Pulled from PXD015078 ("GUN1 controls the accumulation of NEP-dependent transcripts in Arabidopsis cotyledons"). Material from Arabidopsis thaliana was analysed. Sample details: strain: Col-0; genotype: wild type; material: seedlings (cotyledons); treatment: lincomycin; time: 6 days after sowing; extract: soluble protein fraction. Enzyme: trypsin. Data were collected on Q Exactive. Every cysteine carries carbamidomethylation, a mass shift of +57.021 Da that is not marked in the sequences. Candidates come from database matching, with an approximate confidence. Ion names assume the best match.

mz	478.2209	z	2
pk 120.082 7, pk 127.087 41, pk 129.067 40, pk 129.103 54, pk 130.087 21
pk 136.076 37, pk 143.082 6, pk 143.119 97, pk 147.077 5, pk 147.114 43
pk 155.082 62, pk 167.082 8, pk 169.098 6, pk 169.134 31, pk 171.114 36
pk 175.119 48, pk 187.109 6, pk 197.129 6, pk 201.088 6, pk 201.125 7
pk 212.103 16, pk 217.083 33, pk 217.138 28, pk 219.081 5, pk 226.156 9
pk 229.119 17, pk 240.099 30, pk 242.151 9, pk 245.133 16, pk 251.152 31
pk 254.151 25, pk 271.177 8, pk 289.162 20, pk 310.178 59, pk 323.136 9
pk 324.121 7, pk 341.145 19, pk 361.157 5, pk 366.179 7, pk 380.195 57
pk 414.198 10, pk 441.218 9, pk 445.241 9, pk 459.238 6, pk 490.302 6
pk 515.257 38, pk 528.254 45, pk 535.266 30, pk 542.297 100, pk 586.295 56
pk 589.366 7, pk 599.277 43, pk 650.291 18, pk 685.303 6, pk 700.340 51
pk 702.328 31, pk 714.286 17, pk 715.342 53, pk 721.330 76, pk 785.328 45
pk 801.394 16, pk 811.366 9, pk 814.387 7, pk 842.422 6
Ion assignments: 175.119 (y1); 289.162 (y2); 714.286 (y5); 785.328 (y6); 171.114 (b2); 242.151 (b3); 535.266 (y4-CH4SO); 650.291 (y5-CH4SO); 721.330 (y6-CH4SO); 143.119 (a2); 136.076 (imm. Y)
Sequences that fit:
  AVADYM(ox)NR [95%]
Intensity explained: 26%
Backbone bonds with an ion: 4 of 7
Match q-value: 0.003
Measured neutral mass: 954.427 Da
Order not shown by the fragments: A1-V2, D4-M6